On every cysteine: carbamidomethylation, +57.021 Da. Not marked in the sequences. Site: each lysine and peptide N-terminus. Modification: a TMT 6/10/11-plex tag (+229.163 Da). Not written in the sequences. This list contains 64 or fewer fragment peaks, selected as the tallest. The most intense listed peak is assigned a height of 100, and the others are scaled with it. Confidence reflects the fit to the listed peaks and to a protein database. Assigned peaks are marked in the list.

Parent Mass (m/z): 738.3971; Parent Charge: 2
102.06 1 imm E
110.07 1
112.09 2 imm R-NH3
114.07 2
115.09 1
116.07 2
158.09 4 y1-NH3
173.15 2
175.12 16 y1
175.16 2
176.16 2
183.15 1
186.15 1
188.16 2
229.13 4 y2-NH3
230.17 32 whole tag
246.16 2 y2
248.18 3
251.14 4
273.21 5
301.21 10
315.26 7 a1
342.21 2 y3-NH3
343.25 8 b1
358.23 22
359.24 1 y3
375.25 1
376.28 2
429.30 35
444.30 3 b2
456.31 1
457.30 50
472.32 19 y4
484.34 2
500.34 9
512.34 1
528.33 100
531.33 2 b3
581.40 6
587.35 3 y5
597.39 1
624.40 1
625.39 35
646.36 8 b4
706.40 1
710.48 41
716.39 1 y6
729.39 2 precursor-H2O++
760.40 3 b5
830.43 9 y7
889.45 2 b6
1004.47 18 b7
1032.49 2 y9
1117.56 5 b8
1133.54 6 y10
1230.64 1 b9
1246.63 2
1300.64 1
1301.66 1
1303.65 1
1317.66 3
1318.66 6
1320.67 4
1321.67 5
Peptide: LTSDNEDLLAR
Confidence: very high, 99%
Mods: only the fixed ones
Elemental formula: C59[13C]4H107N16[15N]O23
Calculated mass: 1474.7830 Da
Bond coverage: 10 of 10
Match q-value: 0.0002
From protein: GRIP and coiled-coil domain-containing protein 2 (Gcc2, Q8CHG3)
Location: 1056-1066
Protein's organism: Mus musculus
Measured neutral mass: 1474.780 Da
Stretches of unproven order: none

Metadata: Species sampled: Mus musculus. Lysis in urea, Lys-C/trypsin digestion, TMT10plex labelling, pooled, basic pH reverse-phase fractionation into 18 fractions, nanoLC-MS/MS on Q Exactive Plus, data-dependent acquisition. Conditions of this sample: material: primary lung fibroblasts; tmt channels: control, hypoosmotic, hyperosmotic, low temperature, high temperature (duplicates) mixed in one run. Protein cleavage by trypsin. Fragmented by HCD.